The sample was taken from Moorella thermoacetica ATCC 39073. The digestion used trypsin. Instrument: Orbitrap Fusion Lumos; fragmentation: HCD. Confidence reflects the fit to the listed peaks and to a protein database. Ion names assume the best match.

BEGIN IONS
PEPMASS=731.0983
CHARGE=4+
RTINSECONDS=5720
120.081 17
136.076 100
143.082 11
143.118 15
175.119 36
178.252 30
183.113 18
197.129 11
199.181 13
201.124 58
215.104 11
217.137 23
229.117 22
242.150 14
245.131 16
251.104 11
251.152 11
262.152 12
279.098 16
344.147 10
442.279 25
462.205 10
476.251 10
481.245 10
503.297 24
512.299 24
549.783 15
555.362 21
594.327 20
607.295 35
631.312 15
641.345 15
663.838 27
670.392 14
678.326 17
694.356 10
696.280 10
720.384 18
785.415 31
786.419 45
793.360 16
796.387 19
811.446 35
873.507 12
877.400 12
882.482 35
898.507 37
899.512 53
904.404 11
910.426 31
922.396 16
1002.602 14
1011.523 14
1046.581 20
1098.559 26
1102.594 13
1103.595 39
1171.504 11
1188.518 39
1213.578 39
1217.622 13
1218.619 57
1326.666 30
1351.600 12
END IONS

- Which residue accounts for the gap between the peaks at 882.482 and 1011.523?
  The observed gap, 129.041, agrees with the residue mass of glutamate (E), 129.043.

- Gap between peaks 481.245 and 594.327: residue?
  gap=113.082; residue=leucine or isoleucine (L/I); residue mass=113.084

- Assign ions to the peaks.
  - 175.119: y1 +R
- 262.152: y2 +S
- 512.299: y4 +HI
- 641.345: y5 +E
- 811.446: y7 +GL
- 882.482: y8 +A
- 1011.523: y9 +E
- 1098.559: y10 +S
- 549.783: y10++
- 1213.578: y11 +D
- 607.295: y11++
- 1326.666: y12 +I
- 663.838: y12++
- 720.384: y13++ +I
- 251.152: b2 +HL
- 481.245: b4 +ET
- 594.327: b5 +L
- 796.387: b7 +SD
- 910.426: b8 +N
- 1188.518: b10 +YD
- 1351.600: b11 +Y
- 1171.504: b10-NH3
- 183.113: LS-H2O internal
- 201.124: LS internal
- 217.137: MI-CO internal
- 229.117: ID internal
- 242.150: AGL internal
- 245.131: MI internal
- 251.104: YD-CO internal
- 279.098: YD internal
- 136.076: imm Y

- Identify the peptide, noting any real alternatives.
  HLETLSDNYDYMIIDSEAGLEHISR
Estimated probability: 0.99

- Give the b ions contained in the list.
  b2, b4, b5, b7, b8, b10 and b11.

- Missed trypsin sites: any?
  None present.